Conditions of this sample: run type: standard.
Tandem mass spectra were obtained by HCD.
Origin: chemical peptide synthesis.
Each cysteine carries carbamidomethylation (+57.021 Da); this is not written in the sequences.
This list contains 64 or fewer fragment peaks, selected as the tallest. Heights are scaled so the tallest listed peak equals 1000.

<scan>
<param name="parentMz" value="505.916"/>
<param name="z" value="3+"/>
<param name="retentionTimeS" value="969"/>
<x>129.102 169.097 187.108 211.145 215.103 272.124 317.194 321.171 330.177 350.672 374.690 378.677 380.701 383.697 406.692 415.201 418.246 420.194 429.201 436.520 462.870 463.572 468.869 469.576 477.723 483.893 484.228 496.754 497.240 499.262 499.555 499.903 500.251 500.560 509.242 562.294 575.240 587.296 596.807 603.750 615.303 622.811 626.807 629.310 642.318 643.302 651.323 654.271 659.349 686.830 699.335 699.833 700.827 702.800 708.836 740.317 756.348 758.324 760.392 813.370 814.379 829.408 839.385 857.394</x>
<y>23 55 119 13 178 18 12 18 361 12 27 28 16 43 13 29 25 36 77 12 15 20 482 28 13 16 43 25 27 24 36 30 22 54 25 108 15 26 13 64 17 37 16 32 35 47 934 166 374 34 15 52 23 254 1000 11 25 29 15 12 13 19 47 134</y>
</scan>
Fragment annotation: 317.19: y3 | 562.29: y6 | 659.35: y7 | 330.18: y7++ | 760.39: y8 | 380.70: y8++ | 509.24: y10++ | 587.30: y11++ | 622.81: y12++ | 651.32: y13++ | 708.84: y14++ | 215.10: b2 | 272.12: b3 | 499.26: b5 | 756.35: b7 | 378.68: b7++ | 857.39: b8 | 429.20: b8++ | 477.72: b9++ | 642.32: y7-NH3 | 321.17: y7-H2O++ | 699.83: y14-H2O++ | 839.39: b8-H2O | 420.19: b8-H2O++ | 187.11: a2
Peptide call: VDGARPCTPGSTARA [near certain]
Modifications: only the fixed ones | Formula: C60H102N22O22S | Share of listed intensity explained: 67%